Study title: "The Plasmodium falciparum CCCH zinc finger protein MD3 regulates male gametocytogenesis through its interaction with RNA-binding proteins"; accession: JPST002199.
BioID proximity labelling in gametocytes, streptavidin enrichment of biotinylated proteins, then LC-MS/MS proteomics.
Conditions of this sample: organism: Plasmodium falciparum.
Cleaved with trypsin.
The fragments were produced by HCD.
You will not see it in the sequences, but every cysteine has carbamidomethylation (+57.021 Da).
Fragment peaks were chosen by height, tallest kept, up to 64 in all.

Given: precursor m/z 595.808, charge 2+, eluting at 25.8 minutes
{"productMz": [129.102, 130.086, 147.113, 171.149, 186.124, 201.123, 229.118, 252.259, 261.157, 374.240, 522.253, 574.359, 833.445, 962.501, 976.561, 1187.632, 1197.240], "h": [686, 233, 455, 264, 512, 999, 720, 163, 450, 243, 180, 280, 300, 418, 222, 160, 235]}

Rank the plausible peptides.
VEEMQSIINK
Posterior probability: 99%

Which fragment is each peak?
201.123: a2
229.118: b2
129.102: y1-H2O
147.113: y1
261.157: y2
962.501: y8
833.445: y7
574.359: y5
374.240: y3
130.086: y1-NH3

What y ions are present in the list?
y1, y2, y3, y5, y7 and y8.